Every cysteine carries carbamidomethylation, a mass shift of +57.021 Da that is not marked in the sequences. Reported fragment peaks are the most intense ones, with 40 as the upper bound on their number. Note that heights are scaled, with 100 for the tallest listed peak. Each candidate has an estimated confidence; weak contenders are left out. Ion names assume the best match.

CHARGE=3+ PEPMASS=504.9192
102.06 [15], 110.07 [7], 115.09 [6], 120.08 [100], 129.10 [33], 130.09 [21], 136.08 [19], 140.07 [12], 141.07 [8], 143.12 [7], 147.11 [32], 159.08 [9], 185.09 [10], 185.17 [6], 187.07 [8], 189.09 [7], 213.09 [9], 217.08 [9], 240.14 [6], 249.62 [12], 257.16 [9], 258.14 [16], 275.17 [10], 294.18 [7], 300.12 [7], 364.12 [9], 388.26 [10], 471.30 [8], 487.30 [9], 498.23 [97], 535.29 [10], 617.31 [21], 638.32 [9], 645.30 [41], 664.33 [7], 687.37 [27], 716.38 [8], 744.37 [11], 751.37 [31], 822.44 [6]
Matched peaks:
mz,ion
147.11,y(1) +K
275.17,y(2) +Q
388.26,y(3) +L
535.29,y(4) +M(+15.99)
664.33,y(5) +E
751.37,y(6) +S
129.10,y(1)-H2O
130.09,y(1)-NH3
257.16,y(2)-H2O
258.14,y(2)-NH3
471.30,y(4)-CH4SO
687.37,y(6)-CH4SO
213.09,b(2)-H2O
498.23,b(4)-H2O
249.62,b(4)-H2O++
645.30,b(5)-H2O
744.37,b(6)-H2O
102.06,a(1)
189.09,internal-SE-CO
217.08,internal-SE
364.12,internal-SEM(+15.99)
120.08,immonium F
Suggested sequence: ETERFVSEM(+15.99)LQK [secure, 99%]
Mods: oxidation on M9
Elemental formula: C64H105N17O23S
Taxon: Homo sapiens
Measured neutral mass: 1511.736 Da
Stretches of unproven order: E1-V6

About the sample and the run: Derived from Homo sapiens. Proteins were subjected to digestion with trypsin. Fragmentation used: HCD.